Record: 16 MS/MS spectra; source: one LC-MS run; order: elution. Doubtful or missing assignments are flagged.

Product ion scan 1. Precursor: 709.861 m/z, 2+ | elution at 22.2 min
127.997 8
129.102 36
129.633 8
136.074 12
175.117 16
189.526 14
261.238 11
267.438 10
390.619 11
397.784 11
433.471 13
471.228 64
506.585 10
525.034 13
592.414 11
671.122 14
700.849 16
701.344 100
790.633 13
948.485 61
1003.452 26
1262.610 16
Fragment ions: y1 +R 175.12, y8 948.49, y11 +AQD 1262.61, b4 471.23, b9 1003.45, precursor-18^2+ 700.85, precursor-17^2+ 701.34
Best candidate: RAQDAFNAELQR 0.90
Share of listed intensity explained: 60%
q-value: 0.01
Measured neutral mass: 1417.707 Da

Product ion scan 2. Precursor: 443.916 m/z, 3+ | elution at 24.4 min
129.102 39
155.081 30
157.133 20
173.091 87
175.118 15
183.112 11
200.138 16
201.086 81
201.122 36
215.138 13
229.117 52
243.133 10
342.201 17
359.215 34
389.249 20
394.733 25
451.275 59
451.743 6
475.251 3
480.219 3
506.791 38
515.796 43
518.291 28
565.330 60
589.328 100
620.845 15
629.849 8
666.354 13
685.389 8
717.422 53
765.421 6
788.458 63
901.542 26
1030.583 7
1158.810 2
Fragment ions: y1 +R 175.12, y3 +IT 389.25, y4 +E 518.29, y5 +A 589.33, y6 +K 717.42, y6^2+ 359.22, y7 +A 788.46, y7^2+ 394.73, y8 +L 901.54, y8^2+ 451.28, y9 +E 1030.58, y9^2+ 515.80, y10^2+ +V 565.33, y11^2+ +E 629.85, b2 +AE 201.09, y9-18^2+ 506.79, y11-18^2+ 620.85, a2 173.09, int(AK) 200.14, int(EV-28) 201.12, int(IT) 215.14, int(EV) 229.12, int(EL) 243.13, int(VEL) 342.20
Best candidate: AEVELAKAEITR 0.99
Share of listed intensity explained: 87%
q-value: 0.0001
Protein: Conserved transmembrane protein (MSMEI_6022, I7GG68)
Protein positions: 48-59
Measured neutral mass: 1328.726 Da

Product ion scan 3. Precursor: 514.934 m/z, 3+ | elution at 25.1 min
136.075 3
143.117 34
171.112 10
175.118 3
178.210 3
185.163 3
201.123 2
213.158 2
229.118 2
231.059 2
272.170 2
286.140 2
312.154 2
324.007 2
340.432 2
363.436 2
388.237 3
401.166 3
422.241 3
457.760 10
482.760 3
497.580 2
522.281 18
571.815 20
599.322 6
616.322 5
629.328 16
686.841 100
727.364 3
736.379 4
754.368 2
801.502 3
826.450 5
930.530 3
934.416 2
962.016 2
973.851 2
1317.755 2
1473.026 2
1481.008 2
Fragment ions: y1 +R 175.12, y3 +GR 388.24, y8^2+ 422.24, y9^2+ +A 457.76, y10^2+ +E 522.28, y11^2+ +V 571.82, y12^2+ +D 629.33, y13^2+ +D 686.84, y14^2+ +V 736.38, b2 +AV 171.11, b3 +D 286.14, b4 +D 401.17, y5-17 599.32, y8-17 826.45, y14-18^2+ 727.36, a2 143.12, int(LV-28) 185.16, int(VE-28) 201.12, int(LV) 213.16, int(VE) 229.12, int(DD) 231.06
Best candidate: AVDDVEAGGLVEGRR 0.99
Share of listed intensity explained: 85%
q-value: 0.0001
Protein: Alpha/beta hydrolase family protein (MSMEI_1530, I7FGM4)
Protein positions: 198-212
Measured neutral mass: 1541.780 Da

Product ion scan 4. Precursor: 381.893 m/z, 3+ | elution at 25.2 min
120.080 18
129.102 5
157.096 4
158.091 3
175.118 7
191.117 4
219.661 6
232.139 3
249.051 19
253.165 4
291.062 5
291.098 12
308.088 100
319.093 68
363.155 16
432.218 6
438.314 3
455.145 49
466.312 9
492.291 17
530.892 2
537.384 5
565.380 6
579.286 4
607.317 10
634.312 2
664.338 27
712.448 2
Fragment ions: y1 +R 175.12, y2 +G 232.14, y4 +EA 432.22, y5 +F 579.29, b4 466.31, b5 +V 565.38, b6 +F 712.45, y1-17 158.09, b2-17 253.17, a4 438.31, a5 537.38, imm F 120.08
Best candidate: IRPVVFEAGR 0.90
Share of listed intensity explained: 17%
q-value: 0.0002
Measured neutral mass: 1142.657 Da

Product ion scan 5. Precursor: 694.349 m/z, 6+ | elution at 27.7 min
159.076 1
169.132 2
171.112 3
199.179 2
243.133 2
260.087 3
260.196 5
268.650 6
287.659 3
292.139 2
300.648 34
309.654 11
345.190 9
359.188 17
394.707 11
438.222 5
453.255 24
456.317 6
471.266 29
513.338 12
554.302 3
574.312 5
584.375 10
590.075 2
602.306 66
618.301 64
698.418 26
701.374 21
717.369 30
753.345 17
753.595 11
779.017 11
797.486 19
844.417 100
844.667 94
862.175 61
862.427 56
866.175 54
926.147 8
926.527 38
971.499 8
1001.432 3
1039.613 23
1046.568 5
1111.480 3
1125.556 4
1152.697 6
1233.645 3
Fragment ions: y2 +LK 260.20, y4 +PV 456.32, y5 +G 513.34, y6 +A 584.38, y7 +N 698.42, y8 +V 797.49, y9 +E 926.53, y10 +I 1039.61, y11 +L 1152.70, y19^2+ 1046.57, y22^2+ +PNY 1233.65, y26^3+ 971.50, b5 471.27, b6 +M[Oxidation] 618.30, b6^2+ 309.65, b7 +V 717.37, b7^2+ 359.19, b8^2+ +A 394.71, b9^2+ +S 438.22, b5-18 453.26, b6-64 554.30, b6-18^2+ 300.65, int(AS) 159.08, int(VA) 171.11, int(IE) 243.13, int(SGD) 260.09, int(PGH) 292.14
Best candidate: RVAGSM[Oxidation]VASGDMAHATHPNYPERHEPGHLIEVNAGPVLK 0.85
Share of listed intensity explained: 43%
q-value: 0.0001
Protein: Probable M18 family aminopeptidase 2 (apeB, I7FLC6)
Protein positions: 292-330
Measured neutral mass: 4160.050 Da

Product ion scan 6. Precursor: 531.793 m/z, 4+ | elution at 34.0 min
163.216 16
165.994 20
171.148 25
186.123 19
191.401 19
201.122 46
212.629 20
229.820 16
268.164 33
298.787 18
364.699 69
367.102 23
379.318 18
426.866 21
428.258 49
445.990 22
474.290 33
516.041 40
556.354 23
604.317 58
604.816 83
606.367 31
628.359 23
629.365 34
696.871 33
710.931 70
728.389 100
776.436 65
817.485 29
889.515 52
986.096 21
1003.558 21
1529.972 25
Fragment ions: y3^2+ +PVR 186.12, y4 +G 428.26, y5 +K 556.35, y13^2+ 710.93, y13^3+ 474.29, y15^2+ +NV 817.49
Best candidate: M[Oxidation]DDINVPIKDQGIIKGPVR 0.90
Share of listed intensity explained: 19%
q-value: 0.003
Protein: Hexapeptide transferase family protein (MSMEI_1024, I7FB24)
Protein positions: 147-165
Measured neutral mass: 2123.143 Da

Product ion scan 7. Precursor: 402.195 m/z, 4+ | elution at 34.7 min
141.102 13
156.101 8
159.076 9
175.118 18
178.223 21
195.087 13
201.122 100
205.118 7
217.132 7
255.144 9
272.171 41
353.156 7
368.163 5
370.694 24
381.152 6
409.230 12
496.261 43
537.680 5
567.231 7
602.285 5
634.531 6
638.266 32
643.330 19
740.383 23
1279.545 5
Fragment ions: y1 +R 175.12, y2 +P 272.17, y3 +H 409.23, y3^2+ 205.12, y4 +S 496.26, y5 +F 643.33, y6 +P 740.38, y6^2+ 370.69, y2-17 255.14, a2 201.12, int(GH) 195.09, int(DAGH) 381.15
Best candidate: DLDAGHWAPFSHPR 0.90
Share of listed intensity explained: 71%
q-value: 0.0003
Protein: Short-chain dehydrogenase/reductase SDR (ephD, I7G4S9)
Protein positions: 261-274
Measured neutral mass: 1604.751 Da

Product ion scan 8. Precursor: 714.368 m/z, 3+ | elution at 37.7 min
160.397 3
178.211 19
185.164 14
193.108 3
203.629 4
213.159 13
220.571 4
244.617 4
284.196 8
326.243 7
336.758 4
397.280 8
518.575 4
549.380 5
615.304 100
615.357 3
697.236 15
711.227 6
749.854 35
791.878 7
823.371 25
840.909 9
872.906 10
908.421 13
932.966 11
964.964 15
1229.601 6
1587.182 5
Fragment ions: y11 1229.60, y11^2+ 615.30, y14^2+ +PGD 749.85, y15^2+ +M[Oxidation] 823.37, y16^2+ +V 872.91, y17^2+ +A 908.42, y18^2+ +L 964.96, b2 +IV 213.16, b3 +L 326.24, b4 +A 397.28, y16-64^2+ 840.91, y18-64^2+ 932.97, a2 185.16, int(VLA) 284.20
Best candidate: IVLAVM[Oxidation]PGDPGRDAAVEQMR 0.90
Share of listed intensity explained: 76%
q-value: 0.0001
Protein: Decaprenylphosphoryl-2-keto-beta-D-erythro-pentose reductase (dprE2, A0R610)
Protein positions: 37-56
Measured neutral mass: 2140.082 Da

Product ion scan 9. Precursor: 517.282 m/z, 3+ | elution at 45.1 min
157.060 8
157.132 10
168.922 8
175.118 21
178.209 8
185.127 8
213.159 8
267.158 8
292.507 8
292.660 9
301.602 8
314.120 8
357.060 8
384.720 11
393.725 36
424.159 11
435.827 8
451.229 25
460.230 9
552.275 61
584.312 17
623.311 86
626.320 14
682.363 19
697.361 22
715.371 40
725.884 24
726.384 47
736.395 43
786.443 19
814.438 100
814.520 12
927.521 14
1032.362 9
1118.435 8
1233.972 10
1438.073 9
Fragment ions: y1 +R 175.12, y3 +FE 451.23, y4 +T 552.28, y5 +A 623.31, y6 +I 736.40, y12^2+ 682.36, y13^2+ +S 725.88, b7 715.37, b8 +V 814.44, b9 +I 927.52, b7-18 697.36, a8 786.44, int(IA-28) 157.13, int(IA) 185.13, int(VI) 213.16
Best candidate: VSGRLDSVIATFER 0.99
Share of listed intensity explained: 65%
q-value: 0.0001
Measured neutral mass: 1548.824 Da

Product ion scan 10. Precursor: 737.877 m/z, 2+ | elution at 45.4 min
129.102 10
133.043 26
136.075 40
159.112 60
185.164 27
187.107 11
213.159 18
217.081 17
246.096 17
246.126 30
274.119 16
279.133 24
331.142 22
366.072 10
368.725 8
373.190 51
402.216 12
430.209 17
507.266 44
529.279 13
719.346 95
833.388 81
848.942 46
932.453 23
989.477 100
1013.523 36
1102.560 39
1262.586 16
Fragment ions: y5 507.27, y7 +PD 719.35, y8 +N 833.39, y9 +V 932.45, y10 +G 989.48, y11 +L 1102.56, y12 +C[Carbamidomethyl] 1262.59, b2 +VL 213.16, b3 +C[Carbamidomethyl] 373.19, a2 185.16, int(LC[Carbamidomethyl]-28) 246.13, int(LC[Carbamidomethyl]) 274.12, int(C[Carbamidomethyl]LG) 331.14, int(C[Carbamidomethyl]LGV) 430.21, imm C(cam) 133.04
Best candidate: VLC[Carbamidomethyl]LGVNPDAGRFG 0.99
Share of listed intensity explained: 67%
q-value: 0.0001
Measured neutral mass: 1473.739 Da

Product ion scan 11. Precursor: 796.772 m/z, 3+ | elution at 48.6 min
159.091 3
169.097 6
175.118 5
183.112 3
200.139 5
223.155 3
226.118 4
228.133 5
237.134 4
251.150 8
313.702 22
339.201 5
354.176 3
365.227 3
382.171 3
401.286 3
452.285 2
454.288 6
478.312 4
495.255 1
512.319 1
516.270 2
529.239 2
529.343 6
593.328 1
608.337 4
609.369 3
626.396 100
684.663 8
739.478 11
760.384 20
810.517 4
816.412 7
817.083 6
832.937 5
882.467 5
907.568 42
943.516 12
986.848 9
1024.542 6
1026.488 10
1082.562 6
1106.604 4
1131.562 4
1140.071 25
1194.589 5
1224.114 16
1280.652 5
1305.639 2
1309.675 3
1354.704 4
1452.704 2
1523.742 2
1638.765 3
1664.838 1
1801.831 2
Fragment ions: y1 +R 175.12, y9 943.52, y12 +QHT 1309.68, y16^2+ 832.94, y17^2+ +V 882.47, y20^2+ +GNL 1024.54, b2 +QV 228.13, b5-17 495.26, b6-17 608.34, a2 200.14
Best candidate: QVIGNLVANAVQHTPETAGITVR 0.90
Share of listed intensity explained: 12%
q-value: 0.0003
Measured neutral mass: 2387.294 Da

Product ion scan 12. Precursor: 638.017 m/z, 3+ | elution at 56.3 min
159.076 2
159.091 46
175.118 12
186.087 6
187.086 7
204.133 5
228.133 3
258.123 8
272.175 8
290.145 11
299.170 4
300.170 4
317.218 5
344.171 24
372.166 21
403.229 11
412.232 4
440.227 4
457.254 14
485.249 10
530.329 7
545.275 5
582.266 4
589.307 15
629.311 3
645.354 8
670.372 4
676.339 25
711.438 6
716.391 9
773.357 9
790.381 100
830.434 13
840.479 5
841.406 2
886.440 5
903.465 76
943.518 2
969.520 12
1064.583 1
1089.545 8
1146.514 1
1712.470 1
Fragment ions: y2 +GK 204.13, y3 +L 317.22, y6 +GGV 530.33, y7 +D 645.35, y8 +A 716.39, y9 +N 830.43, y10 +I 943.52, b7 711.44, b8 +E 840.48, b9 +E 969.52, b8-17^2+ 412.23, a2 159.08
Best candidate: DAIKLAVEEINADGGVLGK 0.90
Share of listed intensity explained: 15%
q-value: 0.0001
Protein: Extracellular ligand-binding receptor (MSMEI_2907, I7G843)
Protein positions: 74-92
Measured neutral mass: 1911.029 Da

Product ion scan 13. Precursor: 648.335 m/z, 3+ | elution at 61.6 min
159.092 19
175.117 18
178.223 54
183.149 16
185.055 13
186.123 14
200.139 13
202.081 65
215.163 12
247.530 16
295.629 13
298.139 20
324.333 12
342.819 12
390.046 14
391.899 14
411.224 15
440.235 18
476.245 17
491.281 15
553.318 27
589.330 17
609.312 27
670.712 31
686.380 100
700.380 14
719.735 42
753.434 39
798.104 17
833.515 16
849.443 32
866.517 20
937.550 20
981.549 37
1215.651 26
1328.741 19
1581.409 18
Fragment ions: y1 +R 175.12, y4 +TEA 476.25, y5 +I 589.33, y6 +P 686.38, y7 +Y 849.44, int(PAE) 298.14, int(LPAE) 411.22, imm W 159.09
Best candidate: GEWTPLPAEIYPITEAR 0.90
Share of listed intensity explained: 27%
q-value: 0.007
Protein: Polyketide synthase (pks, Q3L885)
Protein positions: 3250-3266
Measured neutral mass: 1941.983 Da
Looks chimeric with: SNVNQALYDALTVLQHR (3+, m/z 648.01): b2 202.08, y3 440.24, y4 553.32, y6 753.43, y7 866.52, y8 937.55, y10 1215.65

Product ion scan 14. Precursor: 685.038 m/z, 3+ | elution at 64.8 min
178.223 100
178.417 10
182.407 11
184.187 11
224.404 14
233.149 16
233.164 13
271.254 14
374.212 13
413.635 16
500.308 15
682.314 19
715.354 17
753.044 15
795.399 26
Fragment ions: y2 +TL 233.15, y5 +PGL 500.31, b7 682.31, b8 +L 795.40
Best candidate: VHAASSELLSANPLYPGLTL 0.60
Measured neutral mass: 2052.092 Da

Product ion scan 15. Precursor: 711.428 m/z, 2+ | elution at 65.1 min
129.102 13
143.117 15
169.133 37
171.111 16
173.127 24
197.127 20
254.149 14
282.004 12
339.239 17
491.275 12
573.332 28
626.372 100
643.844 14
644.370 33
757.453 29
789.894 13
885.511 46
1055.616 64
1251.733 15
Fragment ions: y5 573.33, y6 +A 644.37, y7 +L 757.45, y8 +Q 885.51, y10 +GL 1055.62, y12 +PV 1251.73, y12^2+ 626.37, b2 +AV 171.11, a2 143.12, int(VP-28) 169.13, int(VP) 197.13, int(PVG) 254.15
Best candidate: AVPVGLQLAGDLLR 0.90
Share of listed intensity explained: 80%
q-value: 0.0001
Measured neutral mass: 1420.841 Da

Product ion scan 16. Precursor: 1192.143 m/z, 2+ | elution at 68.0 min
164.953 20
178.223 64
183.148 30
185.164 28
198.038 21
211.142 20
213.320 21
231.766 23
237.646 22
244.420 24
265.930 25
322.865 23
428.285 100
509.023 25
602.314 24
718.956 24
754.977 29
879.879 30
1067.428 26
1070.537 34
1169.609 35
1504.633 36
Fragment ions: y4 428.29, y11 1070.54, y12 +V 1169.61, a2 185.16
Best candidate: LVGETPIYDIIVGNGEGEVPLAK 0.60
Measured neutral mass: 2382.271 Da

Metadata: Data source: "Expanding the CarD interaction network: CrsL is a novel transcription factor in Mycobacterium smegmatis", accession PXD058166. Sample source (organism): Mycolicibacterium smegmatis. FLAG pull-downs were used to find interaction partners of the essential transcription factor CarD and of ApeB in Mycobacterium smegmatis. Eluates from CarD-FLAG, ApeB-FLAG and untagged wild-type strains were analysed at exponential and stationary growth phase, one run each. Sample conditions: material: cells; genotype: ApeB-FLAG; treatment: anhydrotetracycline induction; dose: 10 ng/mL anhydrotetracycline; time: stationary phase (24 h); medium: Middlebrook 7H9 with 0.2% glycerol and 0.05% Tween 80; extract: anti-FLAG immunoprecipitation eluate. Digestion of the proteins employed trypsin. The fragmentation method was HCD, and the measurements were made on Orbitrap Fusion Lumos.